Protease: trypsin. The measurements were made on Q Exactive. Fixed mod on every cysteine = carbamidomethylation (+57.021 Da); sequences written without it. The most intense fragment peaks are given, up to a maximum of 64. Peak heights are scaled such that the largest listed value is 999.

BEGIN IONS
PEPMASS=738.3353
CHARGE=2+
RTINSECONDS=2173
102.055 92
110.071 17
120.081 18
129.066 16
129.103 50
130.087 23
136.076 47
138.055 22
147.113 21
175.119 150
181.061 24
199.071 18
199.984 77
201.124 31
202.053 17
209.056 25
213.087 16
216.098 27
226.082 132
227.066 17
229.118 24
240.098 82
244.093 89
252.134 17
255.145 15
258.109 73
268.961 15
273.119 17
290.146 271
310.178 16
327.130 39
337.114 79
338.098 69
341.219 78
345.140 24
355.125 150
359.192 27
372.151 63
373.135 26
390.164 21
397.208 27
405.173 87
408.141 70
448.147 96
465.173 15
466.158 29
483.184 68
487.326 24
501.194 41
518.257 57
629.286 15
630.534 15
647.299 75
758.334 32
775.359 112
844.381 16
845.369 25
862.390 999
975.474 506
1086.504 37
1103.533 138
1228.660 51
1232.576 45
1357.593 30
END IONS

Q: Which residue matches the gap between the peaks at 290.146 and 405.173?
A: Gap of 115.027 observed, consistent with residue mass 115.027 for aspartate (D).

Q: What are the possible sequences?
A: {"ENEQISQELDDR": "99%"}

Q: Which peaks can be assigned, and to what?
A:
  175.119 y1 +R
  290.146 y2 +D
  405.173 y3 +D
  518.257 y4 +L
  647.299 y5 +E
  775.359 y6 +Q
  862.390 y7 +S
  975.474 y8 +I
  1103.533 y9 +Q
  1232.576 y10 +E
  244.093 b2 +EN
  373.135 b3 +E
  501.194 b4 +Q
  273.119 y2-NH3
  629.286 y5-H2O
  758.334 y6-NH3
  844.381 y7-H2O
  845.369 y7-NH3
  1086.504 y9-NH3
  226.082 b2-H2O
  227.066 b2-NH3
  355.125 b3-H2O
  483.184 b4-H2O
  102.055 a1
  216.098 a2
  345.140 a3
  201.124 int(IS)
  229.118 int(LD)
  240.098 int(EQ-H2O)
  258.109 int(EQ)
  372.151 int(NEQ)

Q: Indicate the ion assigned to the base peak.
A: The peak at m/z 862.390 is y7: the last 7 residues (SQELDDR), charge 1+.

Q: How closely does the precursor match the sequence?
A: Computed m/z 738.3341, giving +1.7 ppm error.

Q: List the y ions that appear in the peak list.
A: y1, y2, y3, y4, y5, y6, y7, y8, y9 and y10.